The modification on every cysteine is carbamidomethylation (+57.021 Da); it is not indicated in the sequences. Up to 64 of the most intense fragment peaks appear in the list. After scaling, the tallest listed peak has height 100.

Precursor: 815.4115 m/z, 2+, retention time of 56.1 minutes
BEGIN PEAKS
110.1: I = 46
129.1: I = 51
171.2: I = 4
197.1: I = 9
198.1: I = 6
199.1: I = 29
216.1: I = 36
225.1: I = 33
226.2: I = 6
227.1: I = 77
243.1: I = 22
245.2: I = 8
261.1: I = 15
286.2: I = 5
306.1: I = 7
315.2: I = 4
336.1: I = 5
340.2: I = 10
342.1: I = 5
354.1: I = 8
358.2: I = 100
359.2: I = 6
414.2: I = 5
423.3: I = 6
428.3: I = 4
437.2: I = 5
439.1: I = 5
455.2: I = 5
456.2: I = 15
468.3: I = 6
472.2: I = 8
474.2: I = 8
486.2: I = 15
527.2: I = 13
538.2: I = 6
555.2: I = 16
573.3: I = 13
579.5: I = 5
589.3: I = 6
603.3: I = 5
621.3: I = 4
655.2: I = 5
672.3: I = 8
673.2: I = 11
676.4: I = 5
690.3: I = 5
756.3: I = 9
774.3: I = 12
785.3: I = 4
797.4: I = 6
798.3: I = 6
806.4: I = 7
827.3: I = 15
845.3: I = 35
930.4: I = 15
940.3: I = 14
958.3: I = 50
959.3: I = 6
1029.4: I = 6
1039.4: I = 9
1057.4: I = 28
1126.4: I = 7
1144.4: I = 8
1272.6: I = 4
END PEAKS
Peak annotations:
261.1 y2 +EL
358.2 y3 +P
486.2 y4 +K
573.3 y5 +S
672.3 y6 +V
785.3 y7 +L
225.1 b2 +HS
354.1 b3 +E
455.2 b4 +T
673.2 b5 +W[+31.9898]
774.3 b6 +T
845.3 b7 +A
958.3 b8 +L
1057.4 b9 +V
1144.4 b10 +S
1272.6 b11 +K
243.1 y2-H2O
340.2 y3-H2O
468.3 y4-H2O
555.2 y5-H2O
336.1 b3-H2O
437.2 b4-H2O
655.2 b5-H2O
756.3 b6-H2O
827.3 b7-H2O
940.3 b8-H2O
1039.4 b9-H2O
197.1 a2
930.4 a8
806.4 precursor-H2O++
359.2 y3 isotope
959.3 b8 isotope
ID: HSETW[+31.9898]TALVSKPEL
How sure: highly likely, 90%
Modified residues: dioxidation on W5
Elemental formula: C72H112N18O25

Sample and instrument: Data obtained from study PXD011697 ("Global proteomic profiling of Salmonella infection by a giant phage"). The material is from Salmonella phage SPN3US. Sample conditions: material: cells; medium: M9CA medium with glucose. The digesting enzyme was trypsin. Instrument: Orbitrap Fusion Lumos. Fragment masses are of low resolution, good to about 0.5 m/z.